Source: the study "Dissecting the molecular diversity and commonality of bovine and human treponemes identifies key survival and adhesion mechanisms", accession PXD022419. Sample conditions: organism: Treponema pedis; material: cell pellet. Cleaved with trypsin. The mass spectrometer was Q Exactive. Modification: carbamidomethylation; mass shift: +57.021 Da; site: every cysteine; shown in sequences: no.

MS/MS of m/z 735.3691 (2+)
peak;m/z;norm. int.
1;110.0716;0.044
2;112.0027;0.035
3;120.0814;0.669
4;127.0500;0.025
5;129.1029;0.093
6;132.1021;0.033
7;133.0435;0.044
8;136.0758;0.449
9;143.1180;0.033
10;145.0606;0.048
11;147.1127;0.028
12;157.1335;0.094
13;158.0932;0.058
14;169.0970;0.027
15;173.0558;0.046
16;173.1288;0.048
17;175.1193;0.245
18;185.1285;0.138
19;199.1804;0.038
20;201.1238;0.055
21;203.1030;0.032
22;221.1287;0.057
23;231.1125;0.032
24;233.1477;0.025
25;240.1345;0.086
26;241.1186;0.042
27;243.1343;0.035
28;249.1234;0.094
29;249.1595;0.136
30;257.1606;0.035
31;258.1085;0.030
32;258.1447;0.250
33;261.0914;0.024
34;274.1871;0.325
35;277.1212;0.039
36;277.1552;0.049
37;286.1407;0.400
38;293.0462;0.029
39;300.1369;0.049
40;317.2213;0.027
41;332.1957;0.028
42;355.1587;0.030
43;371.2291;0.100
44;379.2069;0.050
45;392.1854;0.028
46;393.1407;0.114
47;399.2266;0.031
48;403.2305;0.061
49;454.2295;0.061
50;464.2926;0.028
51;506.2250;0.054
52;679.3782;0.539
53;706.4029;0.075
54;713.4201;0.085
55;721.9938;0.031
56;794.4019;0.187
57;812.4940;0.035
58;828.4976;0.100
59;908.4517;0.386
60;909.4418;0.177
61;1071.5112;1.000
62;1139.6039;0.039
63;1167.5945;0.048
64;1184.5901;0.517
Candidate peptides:
1. N[Deamidated]GILYNDYLEVR	98%
Modified residues: deamidation on N1; Formula: C66H100N16O22; Share of listed intensity explained: 65%; Backbone bonds with an ion: 9 of 11; Source protein: Cholinephosphate cytidylyltransferase/choline kinase (TPE_0059, S5ZJ69); Location: 456-467; Precursor neutral mass: 1468.724 Da; Order taken from the database: N1-G2, Y8-L9
Fragment matches: 175.1193 (y1), 274.1871 (y2), 403.2305 (y3), 679.3782 (y5), 794.4019 (y6), 908.4517 (y7), 1071.5112 (y8), 1184.5901 (y9), 173.0558 (b2), 286.1407 (b3), 399.2266 (b4), 158.0932 (y1-NH3), 257.1606 (y2-NH3), 145.0606 (a2), 258.1447 (a3), 371.2291 (a4), 243.1343 (internal-LE), 249.1595 (internal-LY-CO), 277.1552 (internal-LY), 392.1854 (internal-DYL), 393.1407 (internal-YND), 506.2250 (internal-LYND), 136.0758 (immonium Y)